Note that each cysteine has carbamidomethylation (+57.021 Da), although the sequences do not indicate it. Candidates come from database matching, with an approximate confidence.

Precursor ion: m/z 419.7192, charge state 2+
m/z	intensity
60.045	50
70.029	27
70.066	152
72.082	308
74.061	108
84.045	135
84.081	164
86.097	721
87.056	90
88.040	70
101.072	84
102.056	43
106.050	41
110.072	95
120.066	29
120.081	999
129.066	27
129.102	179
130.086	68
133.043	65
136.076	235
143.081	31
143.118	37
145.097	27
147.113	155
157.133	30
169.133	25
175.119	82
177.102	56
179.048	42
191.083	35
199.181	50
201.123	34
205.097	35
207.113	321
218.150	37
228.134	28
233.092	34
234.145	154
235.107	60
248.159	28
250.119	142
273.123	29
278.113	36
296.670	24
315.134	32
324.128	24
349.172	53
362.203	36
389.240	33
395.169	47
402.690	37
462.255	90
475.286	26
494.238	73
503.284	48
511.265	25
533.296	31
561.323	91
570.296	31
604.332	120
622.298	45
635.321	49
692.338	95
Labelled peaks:
147.113 → y1
234.145 → y2
349.172 → y3
462.255 → y4
561.323 → y5
278.113 → b2
129.102 → y1-H2O
130.086 → y1-NH3
87.056 → a1
250.119 → a2
60.045 → S immonium
72.082 → V immonium
84.081 → K-NH3 immonium
86.097 → L/I immonium
88.040 → D immonium
136.076 → Y immonium
Candidate: NYVIDSK
ID confidence: more likely than not
Other possibilities: SFAESVAK - less likely
The fragments do not clearly separate these candidates.

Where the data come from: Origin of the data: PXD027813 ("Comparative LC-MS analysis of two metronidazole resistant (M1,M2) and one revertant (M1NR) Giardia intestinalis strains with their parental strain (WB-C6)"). The specimen is from Giardia lamblia ATCC 50803. Proteomic comparison of two UV-mutagenesis-derived, in vitro selected metronidazole-resistant Giardia intestinalis lines (M1, M2) and a spontaneous sensitive revertant (M1NR) with their parental line WB-C6, to find changes underlying metronidazole resistance. Four replicates per line were grown without metronidazole; M1 was also grown with 20 µM metronidazole. The sample: material: trophozoite cells; medium: TYI-S-33; strain: WB-C6; genotype: parental, metronidazole sensitive. The digesting enzyme was trypsin. Spectra from Q Exactive Plus, fragmentation method HCD.